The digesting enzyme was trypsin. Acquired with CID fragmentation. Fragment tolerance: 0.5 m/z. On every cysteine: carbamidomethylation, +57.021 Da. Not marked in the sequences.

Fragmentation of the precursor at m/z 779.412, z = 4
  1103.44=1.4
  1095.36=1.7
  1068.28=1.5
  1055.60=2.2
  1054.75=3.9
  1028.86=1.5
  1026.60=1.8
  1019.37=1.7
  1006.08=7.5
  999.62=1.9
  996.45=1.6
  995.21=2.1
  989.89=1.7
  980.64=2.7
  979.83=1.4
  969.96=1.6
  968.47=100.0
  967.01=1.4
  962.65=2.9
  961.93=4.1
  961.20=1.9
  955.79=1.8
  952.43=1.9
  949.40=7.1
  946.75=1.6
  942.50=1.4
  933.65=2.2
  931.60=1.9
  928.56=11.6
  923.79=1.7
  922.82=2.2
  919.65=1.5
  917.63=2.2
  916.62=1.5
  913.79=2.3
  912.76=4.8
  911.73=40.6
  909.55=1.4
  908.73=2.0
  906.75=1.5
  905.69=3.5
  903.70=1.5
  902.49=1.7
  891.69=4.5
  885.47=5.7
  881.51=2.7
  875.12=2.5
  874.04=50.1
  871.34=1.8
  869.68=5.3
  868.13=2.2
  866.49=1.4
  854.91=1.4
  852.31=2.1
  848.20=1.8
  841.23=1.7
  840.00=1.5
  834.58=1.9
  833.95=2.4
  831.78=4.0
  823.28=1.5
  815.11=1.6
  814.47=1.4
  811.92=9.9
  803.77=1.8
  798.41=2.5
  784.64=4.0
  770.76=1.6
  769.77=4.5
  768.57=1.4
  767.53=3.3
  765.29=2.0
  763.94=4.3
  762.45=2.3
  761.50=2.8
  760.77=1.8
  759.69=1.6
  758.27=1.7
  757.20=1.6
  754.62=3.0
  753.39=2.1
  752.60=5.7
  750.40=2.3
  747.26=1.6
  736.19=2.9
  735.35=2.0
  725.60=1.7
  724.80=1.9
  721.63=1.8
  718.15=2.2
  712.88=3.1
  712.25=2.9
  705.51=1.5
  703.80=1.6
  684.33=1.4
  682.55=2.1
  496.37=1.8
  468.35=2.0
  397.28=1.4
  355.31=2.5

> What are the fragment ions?
m/z 881.51: y8
m/z 784.64: y14^2+
m/z 833.95: y15^2+
m/z 811.92: y22^3+
m/z 911.73: y24^3+
m/z 968.47: y26^3+
m/z 980.64: b9

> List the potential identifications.
VLGLLWNLAHSEDVPTEIMDQALTAHIK (confidence 0.99)

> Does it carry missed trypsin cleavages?
None present.

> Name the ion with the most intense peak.
The peak at m/z 968.47 is the ion y26^3+, which here means the last 26 residues (GLLWNLAHSEDVPTEIMDQALTAHIK), charge 3+.

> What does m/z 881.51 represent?
m/z 881.51: y8, the last 8 residues (QALTAHIK), charge 1+.